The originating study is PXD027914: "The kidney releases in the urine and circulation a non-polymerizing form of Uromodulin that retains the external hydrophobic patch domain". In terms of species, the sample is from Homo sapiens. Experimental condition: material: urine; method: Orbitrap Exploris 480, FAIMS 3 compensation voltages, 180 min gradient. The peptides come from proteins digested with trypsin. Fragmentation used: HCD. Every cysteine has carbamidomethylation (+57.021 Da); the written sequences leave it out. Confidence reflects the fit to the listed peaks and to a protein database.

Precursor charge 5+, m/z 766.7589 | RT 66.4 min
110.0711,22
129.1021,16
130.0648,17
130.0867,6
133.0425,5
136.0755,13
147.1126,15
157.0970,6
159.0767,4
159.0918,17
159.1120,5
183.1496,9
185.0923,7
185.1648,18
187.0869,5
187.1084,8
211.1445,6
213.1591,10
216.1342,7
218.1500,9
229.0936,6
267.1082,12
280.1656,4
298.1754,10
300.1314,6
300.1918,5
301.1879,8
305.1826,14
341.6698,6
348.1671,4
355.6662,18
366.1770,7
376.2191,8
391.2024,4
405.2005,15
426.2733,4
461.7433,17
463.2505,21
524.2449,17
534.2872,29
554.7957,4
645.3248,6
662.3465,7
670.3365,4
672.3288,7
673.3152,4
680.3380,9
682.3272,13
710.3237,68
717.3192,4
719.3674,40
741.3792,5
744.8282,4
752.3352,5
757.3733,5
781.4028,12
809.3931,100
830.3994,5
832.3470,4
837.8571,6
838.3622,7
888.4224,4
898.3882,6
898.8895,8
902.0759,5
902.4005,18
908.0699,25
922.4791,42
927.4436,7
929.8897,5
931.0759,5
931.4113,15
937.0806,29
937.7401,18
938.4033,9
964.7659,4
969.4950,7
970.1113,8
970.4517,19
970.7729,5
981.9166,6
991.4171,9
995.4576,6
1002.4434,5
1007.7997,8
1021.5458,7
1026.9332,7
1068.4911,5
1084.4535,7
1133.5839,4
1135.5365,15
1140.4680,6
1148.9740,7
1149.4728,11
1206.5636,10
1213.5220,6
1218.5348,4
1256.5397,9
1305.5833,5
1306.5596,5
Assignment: HEVTGWVLVSPLSKEDAGEYECHASNSQGQASASAK
Confidence: 0.99
Modifications: only the fixed ones; Formula: C162H249N47O59S; Calculated monoisotopic mass: 3828.7649 Da; Bonds covered: 25 of 35; From protein: Insulin-like growth factor-binding protein 7 (IGFBP7, Q16270); Protein's organism: Homo sapiens; Observed mass: 3828.758 Da
Identified fragments:
m/z 110.0711: imm. H
m/z 129.1021: y1-H2O
m/z 130.0867: y1-NH3
m/z 133.0425: imm. C(cam)
m/z 136.0755: imm. Y
m/z 147.1126: y1
m/z 157.0970: internal-SP-CO
m/z 159.0767: internal-TG
m/z 159.0918: imm. W
m/z 159.1120: internal-VS-CO
m/z 183.1496: internal-PL-CO
m/z 185.0923: internal-SP
m/z 185.1648: internal-VL-CO
m/z 187.1084: internal-VS
m/z 211.1445: internal-PL
m/z 213.1591: internal-VL
m/z 216.1342: internal-SK
m/z 218.1500: y2
m/z 267.1082: b2
m/z 280.1656: internal-SPL-H2O
m/z 298.1754: internal-SPL
m/z 300.1918: internal-LVS
m/z 305.1826: y3
m/z 348.1671: b3-H2O
m/z 355.6662: b6^2
m/z 366.1770: b3
m/z 376.2191: y4
m/z 405.2005: b7^2
m/z 426.2733: internal-PLSK
m/z 461.7433: b8^2
m/z 463.2505: y5
m/z 524.2449: b5
m/z 534.2872: y6
m/z 554.7957: b10^2
m/z 645.3248: y7-NH3
m/z 662.3465: y7
m/z 670.3365: internal-PLSKED
m/z 682.3272: a6
m/z 710.3237: b6
m/z 719.3674: y8
m/z 752.3352: y15^2
m/z 781.4028: a7
m/z 809.3931: b7
m/z 830.3994: y9-NH3
m/z 898.3882: y17^2
m/z 898.8895: y17^2+i
m/z 908.0699: y26^3
m/z 922.4791: b8
m/z 937.0806: y27^3
m/z 970.1113: y28^3
m/z 970.4517: y28^3+i
m/z 991.4171: y19^2
m/z 1007.7997: y29^3
m/z 1021.5458: b9
m/z 1026.9332: y20^2
m/z 1084.4535: y21^2
m/z 1135.5365: y12
m/z 1140.4680: y22-NH3^2
m/z 1148.9740: y22^2
m/z 1149.4728: y22^2+i
m/z 1206.5636: y13
m/z 1256.5397: y24^2